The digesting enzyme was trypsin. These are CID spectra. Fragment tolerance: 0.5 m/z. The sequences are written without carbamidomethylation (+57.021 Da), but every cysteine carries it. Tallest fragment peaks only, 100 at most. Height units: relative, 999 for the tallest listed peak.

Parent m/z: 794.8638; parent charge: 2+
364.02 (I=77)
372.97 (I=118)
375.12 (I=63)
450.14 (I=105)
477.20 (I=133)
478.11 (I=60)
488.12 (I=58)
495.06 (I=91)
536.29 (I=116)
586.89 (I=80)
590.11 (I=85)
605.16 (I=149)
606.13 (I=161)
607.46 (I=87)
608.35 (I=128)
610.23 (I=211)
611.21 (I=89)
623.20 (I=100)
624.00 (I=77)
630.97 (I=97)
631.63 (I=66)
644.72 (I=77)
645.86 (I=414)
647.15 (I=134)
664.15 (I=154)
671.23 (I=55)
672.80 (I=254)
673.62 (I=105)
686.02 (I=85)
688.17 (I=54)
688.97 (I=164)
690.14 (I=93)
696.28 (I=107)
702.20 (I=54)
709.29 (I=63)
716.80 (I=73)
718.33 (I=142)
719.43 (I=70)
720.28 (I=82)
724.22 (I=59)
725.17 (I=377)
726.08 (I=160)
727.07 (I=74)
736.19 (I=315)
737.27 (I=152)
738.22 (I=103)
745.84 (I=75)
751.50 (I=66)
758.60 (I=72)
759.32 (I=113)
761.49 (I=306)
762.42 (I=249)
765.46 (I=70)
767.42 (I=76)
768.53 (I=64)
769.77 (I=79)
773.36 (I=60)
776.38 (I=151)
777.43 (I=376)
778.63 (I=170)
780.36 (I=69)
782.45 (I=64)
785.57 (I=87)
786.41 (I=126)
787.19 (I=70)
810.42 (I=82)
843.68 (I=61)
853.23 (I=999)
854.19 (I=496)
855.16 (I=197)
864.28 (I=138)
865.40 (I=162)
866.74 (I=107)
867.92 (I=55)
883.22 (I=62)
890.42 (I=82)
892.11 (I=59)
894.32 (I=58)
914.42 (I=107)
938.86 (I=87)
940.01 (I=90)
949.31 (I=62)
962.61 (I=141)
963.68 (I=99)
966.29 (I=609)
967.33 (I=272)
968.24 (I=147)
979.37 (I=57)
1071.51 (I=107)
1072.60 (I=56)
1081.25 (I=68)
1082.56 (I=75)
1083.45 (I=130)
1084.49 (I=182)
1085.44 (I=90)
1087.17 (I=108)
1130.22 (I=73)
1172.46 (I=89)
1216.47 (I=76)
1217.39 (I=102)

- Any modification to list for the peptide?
  Modifications to report: none.

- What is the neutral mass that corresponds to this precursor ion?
  1587.713 Da, i.e. (m/z − 1.00728) × 2.

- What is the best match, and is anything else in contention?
  MLQSYLGADCFQR
Posterior probability: 98%
Alternatives: none close

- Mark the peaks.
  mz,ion
450.14,y3
610.23,y4
725.17,y5
853.23,y7
966.29,y8
1216.47,y10
672.80,y11++
372.97,b3
623.20,b5
736.19,b6
864.28,b8
979.37,b9
949.31,y8-NH3
605.16,b5-H2O
606.13,b5-NH3
718.33,b6-H2O
611.21,y4 isotope
719.43,b6-H2O isotope
726.08,y5 isotope
737.27,b6 isotope
854.19,y7 isotope
967.33,y8 isotope

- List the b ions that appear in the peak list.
  b3, b5, b6, b8 and b9.